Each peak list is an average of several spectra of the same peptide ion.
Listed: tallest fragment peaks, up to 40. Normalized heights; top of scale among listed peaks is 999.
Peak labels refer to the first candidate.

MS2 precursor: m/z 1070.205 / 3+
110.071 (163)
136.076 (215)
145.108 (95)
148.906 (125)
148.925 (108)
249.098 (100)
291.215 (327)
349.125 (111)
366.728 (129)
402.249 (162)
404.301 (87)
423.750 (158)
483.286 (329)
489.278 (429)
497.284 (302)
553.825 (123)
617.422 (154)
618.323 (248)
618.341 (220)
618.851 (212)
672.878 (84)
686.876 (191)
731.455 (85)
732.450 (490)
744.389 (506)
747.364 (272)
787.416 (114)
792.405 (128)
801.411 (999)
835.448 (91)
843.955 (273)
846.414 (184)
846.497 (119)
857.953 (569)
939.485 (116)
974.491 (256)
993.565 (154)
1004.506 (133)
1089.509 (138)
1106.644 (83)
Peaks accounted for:
402.249,y3 +LNR
489.278,y4 +S
618.323,y5 +E
747.364,y6 +E
974.491,y8 +QV
1089.509,y9 +D
617.422,b3 +(+144.10)-SK(+144.10)I
732.450,b4 +D
366.728,b4^2
846.497,b5 +N
423.750,b5^2
993.565,b6 +F
497.284,b6^2
1106.644,b7 +L
553.825,b7^2
618.341,b8^2 +E
686.876,b9^2 +H
744.389,b10^2 +D
801.411,b11^2 +N
857.953,b12^2 +I
939.485,b13^2 +Y
792.405,b11-H2O^2
110.071,immonium H
136.076,immonium Y
145.108,intact tag
618.851,b8^2 13C
Peptide call: (+144.10)-SK(+144.10)IDNFLEHDNIYELDQVEESLNR
Certainty: very strong
Calculated monoisotopic mass: 3207.5928 Da; Bond coverage: 17 of 23; Stretches of unproven order: S1-I3, E14-L15, Q17-V18, L22-R24

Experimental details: Organism(s): Plasmodium falciparum. The method of fragmentation was HCD.